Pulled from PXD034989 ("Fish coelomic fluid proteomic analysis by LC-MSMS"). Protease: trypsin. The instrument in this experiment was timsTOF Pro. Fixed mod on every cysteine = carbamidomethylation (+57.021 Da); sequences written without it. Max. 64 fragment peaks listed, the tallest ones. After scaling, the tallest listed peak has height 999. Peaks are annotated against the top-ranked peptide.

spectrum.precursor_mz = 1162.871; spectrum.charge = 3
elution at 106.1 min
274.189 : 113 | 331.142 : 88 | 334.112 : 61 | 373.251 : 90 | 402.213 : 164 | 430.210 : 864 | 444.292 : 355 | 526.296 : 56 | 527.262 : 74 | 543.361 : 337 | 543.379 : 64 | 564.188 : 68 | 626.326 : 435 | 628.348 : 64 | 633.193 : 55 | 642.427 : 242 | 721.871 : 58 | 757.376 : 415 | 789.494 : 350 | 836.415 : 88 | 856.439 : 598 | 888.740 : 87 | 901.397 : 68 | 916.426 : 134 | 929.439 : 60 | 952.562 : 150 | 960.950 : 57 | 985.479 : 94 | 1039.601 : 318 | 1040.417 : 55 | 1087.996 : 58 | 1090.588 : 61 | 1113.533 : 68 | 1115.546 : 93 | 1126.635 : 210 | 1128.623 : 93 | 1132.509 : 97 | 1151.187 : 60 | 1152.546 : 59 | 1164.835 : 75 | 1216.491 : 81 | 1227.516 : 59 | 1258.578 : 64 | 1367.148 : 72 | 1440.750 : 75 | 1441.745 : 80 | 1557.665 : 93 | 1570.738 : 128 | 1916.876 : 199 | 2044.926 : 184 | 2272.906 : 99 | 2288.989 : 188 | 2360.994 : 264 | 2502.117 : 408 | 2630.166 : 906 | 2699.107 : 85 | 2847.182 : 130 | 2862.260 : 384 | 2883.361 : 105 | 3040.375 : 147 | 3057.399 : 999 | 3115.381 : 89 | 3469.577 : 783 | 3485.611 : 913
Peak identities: y2 at 274.189, b3 at 331.142, y3 at 373.251, a4 at 402.213, b4 at 430.210, y4 at 444.292, b5 at 527.262, y5 at 543.361, b6 at 626.326, y6 at 642.427, b7 at 757.376, y7 at 789.494, b8 at 856.439, y8 at 952.562, b9 at 985.479, y9 at 1039.601, b10 at 1113.533, y10 at 1126.635, y14 at 1440.750, y14 isotope at 1441.745, b14 at 1570.738, y18 at 1916.876, y19 at 2044.926, b21-NH3 at 2272.906, b22 at 2360.994, y23 at 2502.117, y28-NH3 at 3040.375, y28 at 3057.399
Leading candidate: CGLVPVMVEQSNQQSCNDGGEASSYFVVAVVR (confidence 0.99)
Modified residues: only the fixed ones; Monoisotopic mass: 3485.6014 Da; Precursor neutral mass: 3485.591 Da